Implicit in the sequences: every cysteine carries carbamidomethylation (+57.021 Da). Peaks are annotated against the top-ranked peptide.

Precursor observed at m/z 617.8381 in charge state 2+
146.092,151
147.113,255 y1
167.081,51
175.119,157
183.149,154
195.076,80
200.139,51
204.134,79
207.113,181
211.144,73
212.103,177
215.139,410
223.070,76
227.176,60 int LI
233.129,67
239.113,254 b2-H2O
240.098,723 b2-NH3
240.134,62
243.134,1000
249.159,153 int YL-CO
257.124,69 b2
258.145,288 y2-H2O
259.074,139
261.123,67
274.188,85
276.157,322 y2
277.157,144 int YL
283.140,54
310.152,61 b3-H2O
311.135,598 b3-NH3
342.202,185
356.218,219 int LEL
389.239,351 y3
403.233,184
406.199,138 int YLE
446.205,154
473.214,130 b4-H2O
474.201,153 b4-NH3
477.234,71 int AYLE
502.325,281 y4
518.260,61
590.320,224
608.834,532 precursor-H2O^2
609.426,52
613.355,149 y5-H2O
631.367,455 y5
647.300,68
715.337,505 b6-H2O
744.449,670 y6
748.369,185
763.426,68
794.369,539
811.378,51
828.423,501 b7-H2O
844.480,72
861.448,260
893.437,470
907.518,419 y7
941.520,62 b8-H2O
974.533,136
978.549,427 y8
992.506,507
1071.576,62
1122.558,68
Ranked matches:
#1 QQAYLELIEK (0.99)
Modified residues: none | Monoisotopic mass: 1233.6605 Da | Error: +0.9 ppm | Matched intensity: 55% | Bonds covered: 8 of 9 | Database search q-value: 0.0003 | Protein: PorV/PorQ family protein (B9G79_03655, A0A1Z3N5H4) | Species: Bdellovibrio bacteriovorus | Measured neutral mass: 1233.662 Da | Stretches of unproven order: none
Probably co-isolated: IEVVFEDEVR/2 at m/z 617.82, with y1 175.119, b2 243.134, y2 274.188, b3 342.202, y3 403.233, y4 518.260, y5 647.300, y6 794.369, y7 893.437, y8 992.506

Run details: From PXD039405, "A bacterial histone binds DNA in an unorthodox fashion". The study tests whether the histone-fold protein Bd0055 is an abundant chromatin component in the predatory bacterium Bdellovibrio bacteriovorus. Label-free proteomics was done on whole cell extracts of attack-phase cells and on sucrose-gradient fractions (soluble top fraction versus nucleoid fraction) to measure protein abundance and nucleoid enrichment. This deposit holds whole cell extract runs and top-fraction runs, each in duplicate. Sample details: organism: Bdellovibrio bacteriovorus; material: cells; extract: whole cell extract; method: Q Exactive, HCD, 120 min gradient. Digest: trypsin. Fragmentation mode: HCD.